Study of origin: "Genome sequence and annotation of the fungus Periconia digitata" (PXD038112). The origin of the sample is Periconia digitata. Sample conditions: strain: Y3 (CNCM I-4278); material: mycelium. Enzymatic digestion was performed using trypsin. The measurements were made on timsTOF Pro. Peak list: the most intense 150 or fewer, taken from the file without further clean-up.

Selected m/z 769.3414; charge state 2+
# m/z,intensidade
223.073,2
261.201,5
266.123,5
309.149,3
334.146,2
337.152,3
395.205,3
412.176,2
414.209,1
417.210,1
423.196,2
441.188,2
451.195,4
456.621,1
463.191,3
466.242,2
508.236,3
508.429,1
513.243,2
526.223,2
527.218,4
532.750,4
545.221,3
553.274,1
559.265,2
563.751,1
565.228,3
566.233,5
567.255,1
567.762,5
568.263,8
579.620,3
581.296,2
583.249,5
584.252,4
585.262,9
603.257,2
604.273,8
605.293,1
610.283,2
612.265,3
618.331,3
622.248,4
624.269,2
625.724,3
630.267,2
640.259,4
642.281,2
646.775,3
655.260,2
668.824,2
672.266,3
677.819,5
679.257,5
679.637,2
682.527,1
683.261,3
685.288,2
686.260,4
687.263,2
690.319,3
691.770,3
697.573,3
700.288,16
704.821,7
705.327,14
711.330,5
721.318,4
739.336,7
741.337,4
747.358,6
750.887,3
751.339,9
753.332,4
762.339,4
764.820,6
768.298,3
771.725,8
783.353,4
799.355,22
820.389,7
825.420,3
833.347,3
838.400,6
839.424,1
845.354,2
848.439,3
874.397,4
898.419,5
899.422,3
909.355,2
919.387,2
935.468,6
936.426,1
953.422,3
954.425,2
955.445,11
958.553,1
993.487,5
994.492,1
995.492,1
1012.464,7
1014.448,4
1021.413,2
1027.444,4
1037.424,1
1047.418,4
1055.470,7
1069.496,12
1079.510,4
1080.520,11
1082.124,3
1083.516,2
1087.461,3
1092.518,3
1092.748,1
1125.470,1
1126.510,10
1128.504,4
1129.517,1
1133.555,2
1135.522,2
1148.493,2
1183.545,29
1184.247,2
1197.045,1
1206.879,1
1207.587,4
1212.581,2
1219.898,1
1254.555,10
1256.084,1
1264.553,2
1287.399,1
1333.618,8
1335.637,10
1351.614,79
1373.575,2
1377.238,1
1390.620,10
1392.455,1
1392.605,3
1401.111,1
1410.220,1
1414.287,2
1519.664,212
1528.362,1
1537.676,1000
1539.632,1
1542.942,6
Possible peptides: {"EGPAGGGGGVVDGDEHK": 0.90}
Modified residues: none | Chemical formula: C62H96N20O26 | Mass error: -7.9 ppm | Matched intensity: 70% | Bonds covered: 13 of 16 | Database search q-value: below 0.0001 | Source protein: Catalase-peroxidase (katG, A0A9W4U6S2) | Organism: Periconia digitata | Measured neutral mass: 1536.668 Da | Stretches of unproven order: G13-D14, E15-K17
Peak assignments: b4-H2O = 337.152; y3-H2O = 395.205; b5 = 412.176; b6-H2O = 451.195; b7 = 526.223; y12^2+ = 563.751; b8-H2O = 565.228; y5-H2O = 567.255; b8 = 583.249; b8 iso1 = 584.252; y5 = 585.262; b9-H2O = 622.248; b9 = 640.259; y6-NH3 = 683.261; y6 = 700.288; y16^2+ = 704.821; b10-H2O = 721.318; b10 = 739.336; y7 = 799.355; b11-H2O = 820.389; b11 = 838.400; y8 = 898.419; y8 iso1 = 899.422; b12 = 953.422; b12 iso1 = 954.425; y9 = 955.445; y10 = 1012.464; y11 = 1069.496; b14 = 1125.470; y12 = 1126.510; y13 = 1183.545; y14 = 1254.555; y15-H2O = 1333.618; y15 = 1351.614; b16-H2O = 1373.575; y16-H2O = 1390.620; parent = 1537.676